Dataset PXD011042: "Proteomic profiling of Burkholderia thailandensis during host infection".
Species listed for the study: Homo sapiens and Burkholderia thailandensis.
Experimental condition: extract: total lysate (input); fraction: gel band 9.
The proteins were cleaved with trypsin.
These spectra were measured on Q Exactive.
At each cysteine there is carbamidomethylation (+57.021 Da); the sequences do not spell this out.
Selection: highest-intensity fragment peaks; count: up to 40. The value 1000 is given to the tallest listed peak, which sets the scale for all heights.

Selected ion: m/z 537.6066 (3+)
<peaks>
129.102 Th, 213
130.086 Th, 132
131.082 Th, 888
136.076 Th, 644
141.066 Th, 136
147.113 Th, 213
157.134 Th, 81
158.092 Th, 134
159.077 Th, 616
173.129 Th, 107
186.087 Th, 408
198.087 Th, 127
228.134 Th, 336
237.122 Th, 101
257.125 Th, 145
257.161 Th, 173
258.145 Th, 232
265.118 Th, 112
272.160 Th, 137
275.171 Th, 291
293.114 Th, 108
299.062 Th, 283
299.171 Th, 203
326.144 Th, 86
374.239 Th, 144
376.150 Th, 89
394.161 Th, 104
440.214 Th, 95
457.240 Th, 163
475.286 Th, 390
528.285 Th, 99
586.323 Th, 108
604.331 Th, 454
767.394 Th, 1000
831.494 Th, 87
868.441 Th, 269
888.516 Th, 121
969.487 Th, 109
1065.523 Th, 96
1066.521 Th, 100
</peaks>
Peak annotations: [(147.113, "y_1"), (275.171, "y_2"), (374.239, "y_3"), (475.286, "y_4"), (604.331, "y_5"), (767.394, "y_6"), (868.441, "y_7"), (969.487, "y_8"), (159.077, "b_2"), (272.160, "b_3"), (457.240, "b_5"), (129.102, "y_1-H2O"), (130.086, "y_1-NH3"), (257.161, "y_2-H2O"), (258.145, "y_2-NH3"), (586.323, "y_5-H2O"), (1065.523, "y_9-H2O"), (141.066, "b_2-H2O"), (440.214, "b_5-NH3"), (131.082, "a_2"), (158.092, "NA-CO internal"), (186.087, "NA internal"), (228.134, "IN internal"), (237.122, "TY-CO internal"), (257.125, "NAA internal"), (265.118, "TY internal"), (293.114, "YE internal"), (299.171, "AIN internal"), (376.150, "TYE-H2O internal"), (394.161, "TYE internal"), (136.076, "Y immonium"), (1066.521, "y_9-H2O M+1")]
Interpretation: SAINAANTTYETVQK
Assignment confidence: 0.99
Modifications: none; Chemical formula: C68H111N19O26; Share of listed intensity explained: 89%; Bonds covered: 11 of 14; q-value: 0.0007; Protein's organism: Burkholderia thailandensis; Precursor neutral mass: 1609.798 Da